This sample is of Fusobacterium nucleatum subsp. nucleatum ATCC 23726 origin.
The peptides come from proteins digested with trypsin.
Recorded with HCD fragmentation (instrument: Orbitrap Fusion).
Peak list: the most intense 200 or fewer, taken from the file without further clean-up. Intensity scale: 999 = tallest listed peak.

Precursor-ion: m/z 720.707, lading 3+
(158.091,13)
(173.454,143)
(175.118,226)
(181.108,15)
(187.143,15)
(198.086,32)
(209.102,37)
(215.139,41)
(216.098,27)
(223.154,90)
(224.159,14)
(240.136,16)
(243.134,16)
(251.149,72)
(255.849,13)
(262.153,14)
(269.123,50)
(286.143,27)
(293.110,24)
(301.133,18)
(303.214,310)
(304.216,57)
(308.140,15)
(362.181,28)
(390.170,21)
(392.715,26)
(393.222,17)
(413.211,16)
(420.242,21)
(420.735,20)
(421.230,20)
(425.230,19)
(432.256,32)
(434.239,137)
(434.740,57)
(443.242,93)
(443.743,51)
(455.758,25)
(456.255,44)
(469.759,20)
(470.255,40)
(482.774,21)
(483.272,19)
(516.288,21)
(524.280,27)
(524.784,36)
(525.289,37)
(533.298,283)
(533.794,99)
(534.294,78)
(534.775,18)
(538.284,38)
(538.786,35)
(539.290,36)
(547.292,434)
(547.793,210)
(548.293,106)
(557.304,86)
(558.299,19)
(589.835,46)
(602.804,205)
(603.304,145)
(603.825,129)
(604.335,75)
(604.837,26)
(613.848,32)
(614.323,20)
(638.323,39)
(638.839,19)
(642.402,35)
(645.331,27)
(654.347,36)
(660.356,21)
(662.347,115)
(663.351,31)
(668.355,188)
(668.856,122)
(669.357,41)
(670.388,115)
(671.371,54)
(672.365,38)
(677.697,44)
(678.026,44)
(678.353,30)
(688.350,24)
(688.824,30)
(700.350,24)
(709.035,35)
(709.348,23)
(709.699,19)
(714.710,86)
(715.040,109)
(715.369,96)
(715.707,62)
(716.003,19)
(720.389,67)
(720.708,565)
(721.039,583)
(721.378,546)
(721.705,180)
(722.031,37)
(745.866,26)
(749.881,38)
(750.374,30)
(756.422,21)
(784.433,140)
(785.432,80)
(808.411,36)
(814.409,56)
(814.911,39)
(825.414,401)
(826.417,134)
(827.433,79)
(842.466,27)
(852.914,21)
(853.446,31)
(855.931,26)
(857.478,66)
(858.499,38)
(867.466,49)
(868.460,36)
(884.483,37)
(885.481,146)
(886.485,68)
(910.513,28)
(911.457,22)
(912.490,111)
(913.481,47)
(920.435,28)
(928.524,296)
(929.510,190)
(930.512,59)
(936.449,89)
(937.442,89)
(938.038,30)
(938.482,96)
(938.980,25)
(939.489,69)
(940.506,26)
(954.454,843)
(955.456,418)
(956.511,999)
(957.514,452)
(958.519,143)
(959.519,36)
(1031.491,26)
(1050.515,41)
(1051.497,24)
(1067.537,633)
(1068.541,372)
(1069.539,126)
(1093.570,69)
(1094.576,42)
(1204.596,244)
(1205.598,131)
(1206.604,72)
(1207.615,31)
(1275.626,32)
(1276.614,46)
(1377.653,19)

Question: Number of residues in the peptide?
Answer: Residues: 18.

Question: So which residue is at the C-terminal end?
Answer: It is arginine (R).

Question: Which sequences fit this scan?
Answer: ERGITINTAHIEYETEKR
Probability: 0.98
Next best: nothing close

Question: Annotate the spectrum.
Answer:
y1-NH3 158.091
y1 175.118
internal AH-CO 181.108
internal IT-CO 187.143
internal NT-H2O 198.086
internal AH 209.102
internal IT 215.139
internal NT 216.098
internal HI-CO 223.154
internal HI-CO isotope 224.159
internal IE 243.134
internal HI 251.149
b2-NH3 269.123
y2 303.214
y2 isotope 304.216
b7++ 392.715
y6++ 413.211
y3 432.256
b8-H2O++ 434.239
b8-H2O++ isotope 434.740
b8++ 443.242
b8++ isotope 443.743
b4 456.255
b9-H2O++ 469.759
b9-NH3++ 470.255
y4 533.298
b10-H2O++ 538.284
b10-H2O++ isotope 538.786
b10-H2O++ 2nd isotope 539.290
b10++ 547.292
b10++ isotope 547.793
b10++ 2nd isotope 548.293
b5 557.304
y9++ 602.804
y9++ isotope 603.304
b11++ 603.825
y10++ 638.323
y5 662.347
y5 isotope 663.351
b12++ 668.355
b12++ isotope 668.856
b12++ 2nd isotope 669.357
b6 670.388
prec-H2O+++ 714.710
prec-H2O+++ isotope 715.040
prec-H2O+++ 2nd isotope 715.369
prec-H2O+++ 3rd isotope 715.707
prec+++ 720.708
prec+++ isotope 721.039
prec+++ 2nd isotope 721.378
y12++ 745.866
b13++ 749.881
b7 784.433
b7 isotope 785.432
b14++ 814.409
b14++ isotope 814.911
y6 825.414
y6 isotope 826.417
b15-H2O++ 855.931
a8 857.478
b8-H2O 867.466
b8 885.481
b8 isotope 886.485
b16-H2O++ 920.435
a9 928.524
y7-H2O 936.449
y7 954.454
y7 isotope 955.456
b9 956.511
b9 isotope 957.514
b9 2nd isotope 958.519
b9 3rd isotope 959.519
y8-NH3 1050.515
y8 1067.537
y8 isotope 1068.541
y8 2nd isotope 1069.539
b10 1093.570
b10 isotope 1094.576
y9 1204.596
y9 isotope 1205.598
y9 2nd isotope 1206.604
y9 3rd isotope 1207.615
y10 1275.626

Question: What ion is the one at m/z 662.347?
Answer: m/z 662.347 corresponds to y5, i.e. the last 5 residues (ETEKR), charge 1+.